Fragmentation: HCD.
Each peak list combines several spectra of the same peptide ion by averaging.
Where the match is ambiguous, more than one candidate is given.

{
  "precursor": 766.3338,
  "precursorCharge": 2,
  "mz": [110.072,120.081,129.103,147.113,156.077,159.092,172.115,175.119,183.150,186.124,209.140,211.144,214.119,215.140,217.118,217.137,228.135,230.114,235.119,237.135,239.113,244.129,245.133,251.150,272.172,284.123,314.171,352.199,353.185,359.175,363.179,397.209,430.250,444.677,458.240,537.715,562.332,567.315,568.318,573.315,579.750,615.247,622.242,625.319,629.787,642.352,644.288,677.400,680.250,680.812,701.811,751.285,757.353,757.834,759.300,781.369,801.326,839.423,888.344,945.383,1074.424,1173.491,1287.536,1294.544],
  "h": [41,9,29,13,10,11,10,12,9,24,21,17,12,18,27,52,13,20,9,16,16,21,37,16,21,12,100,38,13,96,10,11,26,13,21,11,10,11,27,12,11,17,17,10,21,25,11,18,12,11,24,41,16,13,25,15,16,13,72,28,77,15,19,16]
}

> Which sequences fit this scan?
MLNVWHAC(+305.07)PR
Conf.: very high

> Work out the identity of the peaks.
110.07 = immonium H, 159.09 = immonium W, 175.12 = y1, 186.12 = int NV-CO, 214.12 = int NV, 217.14 = a2, 228.14 = int LN, 245.13 = b2, 272.17 = y2, 359.18 = b3, 430.25 = a4, 444.68 = y5(2+), 458.24 = b4, 537.72 = y6(2+), 622.24 = b8-NH3(2+), 680.25 = y3, 751.29 = y4, 888.34 = y5, 1074.42 = y6, 1173.49 = y7, 1287.54 = y8